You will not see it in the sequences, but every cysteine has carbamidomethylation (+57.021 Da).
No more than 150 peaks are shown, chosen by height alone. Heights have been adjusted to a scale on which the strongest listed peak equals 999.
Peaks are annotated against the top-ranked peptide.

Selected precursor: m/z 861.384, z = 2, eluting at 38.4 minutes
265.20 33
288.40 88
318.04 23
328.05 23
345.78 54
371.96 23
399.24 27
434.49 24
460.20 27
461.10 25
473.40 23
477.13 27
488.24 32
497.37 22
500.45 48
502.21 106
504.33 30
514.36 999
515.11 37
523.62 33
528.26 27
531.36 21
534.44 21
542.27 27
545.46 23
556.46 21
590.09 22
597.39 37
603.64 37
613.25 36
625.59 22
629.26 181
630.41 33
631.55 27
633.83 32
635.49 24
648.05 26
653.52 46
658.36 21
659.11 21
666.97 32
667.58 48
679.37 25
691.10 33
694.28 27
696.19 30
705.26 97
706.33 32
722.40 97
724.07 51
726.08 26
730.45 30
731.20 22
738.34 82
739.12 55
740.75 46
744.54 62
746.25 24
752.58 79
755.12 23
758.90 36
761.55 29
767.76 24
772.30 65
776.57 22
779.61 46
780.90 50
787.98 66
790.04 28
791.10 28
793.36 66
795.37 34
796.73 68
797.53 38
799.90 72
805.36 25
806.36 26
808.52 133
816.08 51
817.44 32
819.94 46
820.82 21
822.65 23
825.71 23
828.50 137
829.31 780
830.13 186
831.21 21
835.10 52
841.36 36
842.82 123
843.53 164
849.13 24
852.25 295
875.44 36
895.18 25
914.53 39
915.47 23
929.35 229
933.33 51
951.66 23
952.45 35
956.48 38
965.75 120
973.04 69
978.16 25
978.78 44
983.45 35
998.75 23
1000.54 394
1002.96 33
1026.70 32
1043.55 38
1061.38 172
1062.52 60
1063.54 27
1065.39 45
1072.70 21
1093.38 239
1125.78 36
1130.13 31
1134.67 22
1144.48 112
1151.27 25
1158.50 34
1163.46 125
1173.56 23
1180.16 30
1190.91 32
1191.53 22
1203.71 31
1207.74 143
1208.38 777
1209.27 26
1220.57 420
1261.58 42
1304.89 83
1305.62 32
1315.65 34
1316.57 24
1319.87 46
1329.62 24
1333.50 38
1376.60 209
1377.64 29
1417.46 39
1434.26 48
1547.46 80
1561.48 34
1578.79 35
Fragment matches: 288.40 y(2) +IR | 514.36 y(4) +PE | 629.26 y(5) +D | 929.35 y(8) +AND | 1000.54 y(9) +A | 1163.46 y(10) +Y | 1220.57 y(11) +G | 1376.60 y(13) +GV | 502.21 b(4) | 722.40 b(6) +GY | 793.36 b(7) +A | 1093.38 b(10) +AND | 1208.38 b(11) +D | 1305.62 b(12) +P | 1547.46 b(14) +EI | 399.24 y(3)-H2O | 328.05 b(2)-H2O | 705.26 b(6)-NH3 | 318.04 a(2) | 694.28 a(6) | 852.25 prec-H2O++ | 630.41 y(5) M+1 | 706.33 b(6)-NH3 M+1 | 1209.27 b(11) M+1 | 1377.64 y(13) M+1
Call: (fo)-WMGVGYAANDDPEIR
Chance of being right: 90%
Matched intensity: 43%
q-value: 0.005

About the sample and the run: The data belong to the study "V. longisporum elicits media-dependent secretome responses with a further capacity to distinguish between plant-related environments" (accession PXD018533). Sampled organism(s): Verticillium longisporum. The sample: strain: Vl43; material: culture supernatant (exoproteome); medium: simulated xylem medium; time: 4 days in test medium after 4 days pre-culture. Digest: trypsin. Data were collected with CID fragmentation on LTQ Orbitrap Velos. Fragments were measured at unit resolution, so match them within 0.5 m/z.